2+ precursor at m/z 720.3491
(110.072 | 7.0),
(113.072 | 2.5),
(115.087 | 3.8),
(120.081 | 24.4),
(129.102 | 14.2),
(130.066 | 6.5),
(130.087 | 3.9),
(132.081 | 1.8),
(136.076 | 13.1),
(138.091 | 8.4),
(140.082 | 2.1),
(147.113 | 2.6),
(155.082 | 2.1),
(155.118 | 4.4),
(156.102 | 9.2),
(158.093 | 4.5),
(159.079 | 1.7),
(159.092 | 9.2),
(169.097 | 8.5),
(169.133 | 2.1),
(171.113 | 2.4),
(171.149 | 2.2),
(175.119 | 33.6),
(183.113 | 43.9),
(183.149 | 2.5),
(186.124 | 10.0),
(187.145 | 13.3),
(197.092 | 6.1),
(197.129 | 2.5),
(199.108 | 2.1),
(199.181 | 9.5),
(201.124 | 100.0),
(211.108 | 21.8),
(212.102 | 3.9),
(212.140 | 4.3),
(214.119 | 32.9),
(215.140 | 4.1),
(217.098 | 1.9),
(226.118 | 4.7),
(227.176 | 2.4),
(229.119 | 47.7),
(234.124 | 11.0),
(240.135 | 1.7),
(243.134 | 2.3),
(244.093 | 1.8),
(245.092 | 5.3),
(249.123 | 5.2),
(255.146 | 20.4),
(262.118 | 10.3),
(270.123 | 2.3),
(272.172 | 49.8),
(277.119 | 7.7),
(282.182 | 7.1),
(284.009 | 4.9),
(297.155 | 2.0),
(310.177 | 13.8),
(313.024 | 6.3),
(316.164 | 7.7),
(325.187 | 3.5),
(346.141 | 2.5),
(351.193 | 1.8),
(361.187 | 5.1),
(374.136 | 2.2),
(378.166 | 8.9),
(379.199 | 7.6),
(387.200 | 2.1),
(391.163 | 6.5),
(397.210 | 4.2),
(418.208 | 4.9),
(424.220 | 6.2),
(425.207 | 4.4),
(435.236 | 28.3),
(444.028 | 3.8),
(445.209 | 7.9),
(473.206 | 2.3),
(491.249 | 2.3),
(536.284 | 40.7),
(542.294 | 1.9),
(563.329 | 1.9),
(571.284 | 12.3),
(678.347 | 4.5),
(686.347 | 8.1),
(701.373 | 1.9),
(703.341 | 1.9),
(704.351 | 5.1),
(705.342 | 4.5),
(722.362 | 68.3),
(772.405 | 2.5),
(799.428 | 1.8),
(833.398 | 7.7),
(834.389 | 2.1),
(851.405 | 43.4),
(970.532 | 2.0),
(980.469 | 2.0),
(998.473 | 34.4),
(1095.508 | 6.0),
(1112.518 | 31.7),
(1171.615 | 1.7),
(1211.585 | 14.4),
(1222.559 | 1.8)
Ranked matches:
  EVVNFEWTYPR | 99%
Mods: none; Formula: C68H94N16O19; Calculated mass: 1438.6881 Da; Error: -3.1 ppm; Share of listed intensity explained: 70%; Organism: Homo sapiens
Identified fragments:
imm(F)	120.08
imm(Y)	136.08
y1-NH3	158.09
imm(W)	159.09
y1	175.12
VN-CO internal	186.12
a2	201.12
b2-H2O	211.11
VN internal	214.12
b2	229.12
NF-CO internal	234.12
FE-CO internal	249.12
y2-NH3	255.15
NF internal	262.12
y2	272.17
FE internal	277.12
b3-H2O	310.18
VNF internal	361.19
NFE internal	391.16
y3-NH3	418.21
b4-H2O	424.22
b4-NH3	425.21
y3	435.24
y4	536.28
b5-H2O	571.28
y5-H2O	704.35
y5-NH3	705.34
y5	722.36
y6-H2O	833.40
y6	851.41
y7-H2O	980.47
y7	998.47
y8	1112.52
y9	1211.59

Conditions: The sample was obtained from Homo sapiens. The peptide ions were fragmented by HCD.